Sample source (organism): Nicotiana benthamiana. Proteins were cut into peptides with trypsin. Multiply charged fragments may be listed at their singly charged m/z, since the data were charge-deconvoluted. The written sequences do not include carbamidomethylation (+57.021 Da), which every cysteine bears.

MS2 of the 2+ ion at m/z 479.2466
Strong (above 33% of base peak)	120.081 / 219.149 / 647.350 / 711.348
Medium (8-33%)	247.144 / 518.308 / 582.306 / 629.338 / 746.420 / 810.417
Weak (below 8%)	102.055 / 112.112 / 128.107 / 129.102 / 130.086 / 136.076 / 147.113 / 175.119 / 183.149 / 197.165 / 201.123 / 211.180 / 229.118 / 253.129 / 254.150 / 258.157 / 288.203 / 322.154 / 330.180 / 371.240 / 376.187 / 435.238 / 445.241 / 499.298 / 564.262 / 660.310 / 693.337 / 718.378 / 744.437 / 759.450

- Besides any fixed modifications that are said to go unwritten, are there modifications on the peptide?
  The answer is yes: oxidation on M6.

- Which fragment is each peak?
  * 175.12 = y1
* 322.15 = y2
* 435.24 = y3
* 582.31 = y4
* 711.35 = y5
* 810.42 = y6
* 247.14 = b2
* 376.19 = b3
* 258.16 = y2-CH4SO
* 371.24 = y3-CH4SO
* 518.31 = y4-CH4SO
* 647.35 = y5-CH4SO
* 693.34 = y5-H2O
* 746.42 = y6-CH4SO
* 219.15 = a2
* 201.12 = internal VE-CO
* 229.12 = internal VE
* 102.06 = imm E
* 120.08 = imm F

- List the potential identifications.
  FVEFLM[+15.9949]R - 99%

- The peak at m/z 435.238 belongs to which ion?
  m/z 435.238 represents y3, namely the last 3 residues (LMR), charge 1+.

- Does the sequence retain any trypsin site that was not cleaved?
  No missed sites.

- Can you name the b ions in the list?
  b2 and b3.